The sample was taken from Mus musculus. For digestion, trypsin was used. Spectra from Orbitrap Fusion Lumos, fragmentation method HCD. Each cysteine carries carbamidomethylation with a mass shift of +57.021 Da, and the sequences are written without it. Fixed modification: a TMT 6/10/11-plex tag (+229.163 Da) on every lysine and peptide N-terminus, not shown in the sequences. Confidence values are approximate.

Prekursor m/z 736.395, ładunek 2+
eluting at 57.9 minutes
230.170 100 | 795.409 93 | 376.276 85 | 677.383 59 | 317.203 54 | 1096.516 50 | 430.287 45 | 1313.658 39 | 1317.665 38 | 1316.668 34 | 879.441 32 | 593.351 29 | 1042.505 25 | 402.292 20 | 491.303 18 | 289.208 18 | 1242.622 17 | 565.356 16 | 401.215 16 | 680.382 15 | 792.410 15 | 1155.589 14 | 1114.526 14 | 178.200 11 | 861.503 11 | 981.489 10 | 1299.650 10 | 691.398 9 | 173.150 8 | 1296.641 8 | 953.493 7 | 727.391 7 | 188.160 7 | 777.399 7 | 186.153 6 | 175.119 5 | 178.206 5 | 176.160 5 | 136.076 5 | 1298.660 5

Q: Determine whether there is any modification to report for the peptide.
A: No.

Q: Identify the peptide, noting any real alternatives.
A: SLYSDWDK
Estimated probability: 0.99

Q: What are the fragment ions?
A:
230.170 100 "cleaved tag" | 795.409 93 "b5" | 376.276 85 "y1" | 677.383 59 "y3" | 317.203 54 "b1" | 1096.516 50 "b7" | 430.287 45 "b2" | 1313.658 39 "?" | 1317.665 38 "?" | 1316.668 34 "?" | 879.441 32 "y5" | 593.351 29 "b3" | 1042.505 25 "y6" | 402.292 20 "a2" | 491.303 18 "y2" | 289.208 18 "a1" | 1242.622 17 "?" | 565.356 16 "a3" | 401.215 16 "?" | 680.382 15 "b4" | 792.410 15 "y4" | 1155.589 14 "y7" | 1114.526 14 "?" | 178.200 11 "?" | 861.503 11 "?" | 981.489 10 "b6" | 1299.650 10 "?" | 691.398 9 "?" | 173.150 8 "?" | 1296.641 8 "?" | 953.493 7 "a6" | 727.391 7 "precursor-18(2+)" | 188.160 7 "?" | 777.399 7 "b5-18" | 186.153 6 "?" | 175.119 5 "?" | 178.206 5 "?" | 176.160 5 "?" | 136.076 5 "imm(Y)" | 1298.660 5 "?"

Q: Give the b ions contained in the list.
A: b1, b2, b3, b4, b5, b6 and b7.